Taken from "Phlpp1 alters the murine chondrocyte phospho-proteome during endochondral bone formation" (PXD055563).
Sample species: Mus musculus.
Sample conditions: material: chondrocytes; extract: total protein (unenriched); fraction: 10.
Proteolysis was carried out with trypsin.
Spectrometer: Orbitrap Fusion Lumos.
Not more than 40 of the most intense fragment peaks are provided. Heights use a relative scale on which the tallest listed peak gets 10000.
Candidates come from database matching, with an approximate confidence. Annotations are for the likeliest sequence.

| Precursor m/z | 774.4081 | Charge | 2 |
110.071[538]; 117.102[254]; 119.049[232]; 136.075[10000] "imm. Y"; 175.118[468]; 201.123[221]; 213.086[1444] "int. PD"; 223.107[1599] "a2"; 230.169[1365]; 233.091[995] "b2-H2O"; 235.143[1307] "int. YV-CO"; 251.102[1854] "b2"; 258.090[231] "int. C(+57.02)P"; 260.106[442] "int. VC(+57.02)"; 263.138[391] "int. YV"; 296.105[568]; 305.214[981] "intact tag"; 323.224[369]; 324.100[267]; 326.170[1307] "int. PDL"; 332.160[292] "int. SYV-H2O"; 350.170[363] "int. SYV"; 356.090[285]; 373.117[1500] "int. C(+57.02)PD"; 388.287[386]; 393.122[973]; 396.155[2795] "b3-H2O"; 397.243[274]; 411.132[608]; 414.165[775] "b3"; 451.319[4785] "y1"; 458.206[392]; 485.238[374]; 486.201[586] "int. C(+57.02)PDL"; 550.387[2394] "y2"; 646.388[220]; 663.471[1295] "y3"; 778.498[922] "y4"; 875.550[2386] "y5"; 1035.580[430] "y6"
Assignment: YSYVC(+57.02)PDLVK(+304.21) - 0.99
Molecular formula: C65[13C]7H111N13[15N]2O20S; Mass error: -0.6 ppm; Explained intensity: 83%; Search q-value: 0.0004; Observed mass: 1546.802 Da; Stretches of unproven order: Y1-S2